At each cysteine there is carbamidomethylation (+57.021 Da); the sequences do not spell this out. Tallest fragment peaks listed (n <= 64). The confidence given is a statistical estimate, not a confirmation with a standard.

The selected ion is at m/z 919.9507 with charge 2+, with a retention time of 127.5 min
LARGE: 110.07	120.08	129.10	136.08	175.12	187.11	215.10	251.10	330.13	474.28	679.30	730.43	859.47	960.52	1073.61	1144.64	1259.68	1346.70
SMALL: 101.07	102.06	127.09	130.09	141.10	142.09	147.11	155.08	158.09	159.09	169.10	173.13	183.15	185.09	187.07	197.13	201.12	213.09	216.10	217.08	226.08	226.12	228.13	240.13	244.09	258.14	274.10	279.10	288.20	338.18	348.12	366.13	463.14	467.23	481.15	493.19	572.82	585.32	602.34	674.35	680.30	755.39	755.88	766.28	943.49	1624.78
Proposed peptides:
- DVDYSDALTEKQWLR | 0.99
Modified residues: none | Elemental formula: C81H123N21O28 | Calculated mass: 1837.8846 Da | Mass error: +1.2 ppm | Intensity explained: 71% | Source protein: SWI/SNF-related matrix-associated actin-dependent regulator of chromatin subfamily A member 2 (SMARCA2, P51531) | Position in protein: 1313-1327 | Observed mass: 1837.887 Da
Ions assigned: 175.12 -> y1+ +R; 288.20 -> y2+ +L; 474.28 -> y3+ +W; 602.34 -> y4+ +Q; 730.43 -> y5+ +K; 859.47 -> y6+ +E; 960.52 -> y7+ +T; 1073.61 -> y8+ +L; 1144.64 -> y9+ +A; 572.82 -> y9++; 1259.68 -> y10+ +D; 1346.70 -> y11+ +S; 755.39 -> y12++ +Y; 1624.78 -> y13+ +D; 215.10 -> b2+ +DV; 330.13 -> b3+ +D; 493.19 -> b4+ +Y; 766.28 -> b7+ +SDA; 158.09 -> y1-NH3+; 585.32 -> y4-NH3+; 187.11 -> a2+; 187.07 -> internal DA; 240.13 -> internal EK-H2O; 251.10 -> internal YS; 258.14 -> internal EK; 274.10 -> internal SDA; 279.10 -> internal DY; 348.12 -> internal DYS-H2O; 366.13 -> internal DYS; 481.15 -> internal DYSD; 101.07 -> Q immonium; 102.06 -> E immonium; 136.08 -> Y immonium; 159.09 -> W immonium

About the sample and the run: Source organism: Homo sapiens. Conditions of this sample: material: peripheral blood mononuclear cells; treatment: inflammatory stimulation; extract: nuclear proteins; method: Q Exactive LC-MS/MS. Digestion enzyme: trypsin. Fragmentation technique: HCD.